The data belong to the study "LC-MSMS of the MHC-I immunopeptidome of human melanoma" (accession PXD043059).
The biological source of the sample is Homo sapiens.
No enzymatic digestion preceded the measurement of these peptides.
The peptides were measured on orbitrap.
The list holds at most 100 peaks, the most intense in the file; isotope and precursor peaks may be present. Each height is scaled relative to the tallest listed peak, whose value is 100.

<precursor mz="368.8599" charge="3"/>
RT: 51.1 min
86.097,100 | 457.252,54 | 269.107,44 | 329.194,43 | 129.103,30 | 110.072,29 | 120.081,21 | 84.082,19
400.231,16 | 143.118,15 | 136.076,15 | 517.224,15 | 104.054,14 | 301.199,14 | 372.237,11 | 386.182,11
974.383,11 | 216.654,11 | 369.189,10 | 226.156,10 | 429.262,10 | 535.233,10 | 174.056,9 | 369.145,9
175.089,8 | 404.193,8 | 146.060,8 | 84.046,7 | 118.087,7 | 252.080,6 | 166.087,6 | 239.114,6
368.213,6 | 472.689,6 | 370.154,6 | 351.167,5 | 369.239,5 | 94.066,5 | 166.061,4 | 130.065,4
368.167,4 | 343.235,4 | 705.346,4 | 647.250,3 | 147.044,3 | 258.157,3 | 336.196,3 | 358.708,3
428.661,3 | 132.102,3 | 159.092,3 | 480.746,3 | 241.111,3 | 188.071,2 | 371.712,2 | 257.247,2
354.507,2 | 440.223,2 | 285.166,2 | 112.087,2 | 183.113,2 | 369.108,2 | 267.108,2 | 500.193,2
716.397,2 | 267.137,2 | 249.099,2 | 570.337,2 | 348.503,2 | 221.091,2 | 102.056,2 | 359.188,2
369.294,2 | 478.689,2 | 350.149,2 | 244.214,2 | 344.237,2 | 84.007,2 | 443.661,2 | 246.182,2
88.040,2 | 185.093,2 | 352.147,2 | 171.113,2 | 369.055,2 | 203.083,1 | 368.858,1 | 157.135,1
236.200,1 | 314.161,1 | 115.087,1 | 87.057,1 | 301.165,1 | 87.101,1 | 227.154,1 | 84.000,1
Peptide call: RTAAGLMHTF, probability 0.99
Modified residues: none
Elemental formula: C48H77N15O13S
Calculated monoisotopic mass: 1103.5546 Da
Cleavages seen: 8 of 9
Measured neutral mass: 1103.558 Da
Stretches of unproven order: R1-T2
Interpreted peaks:
* 166.087 = y1
* 267.137 = y2
* 404.193 = y3
* 535.233 = y4
* 705.346 = y6
* 258.157 = b2
* 329.194 = b3
* 400.231 = b4
* 457.252 = b5
* 570.337 = b6
* 386.182 = y3-H2O
* 517.224 = y4-H2O
* 440.223 = b5-NH3
* 301.199 = a3
* 372.237 = a4
* 368.858 = precursor+++
* 143.118 = internal GL-CO
* 171.113 = internal GL
* 239.114 = internal HT
* 241.111 = internal MH-CO
* 269.107 = internal MH
* 352.147 = internal MHT-H2O
* 370.154 = internal MHT
* 86.097 = imm. L/I
* 104.054 = imm. M
* 110.072 = imm. H
* 112.087 = imm. R-NH3
* 120.081 = imm. F
* 87.101 = imm. L/I 13C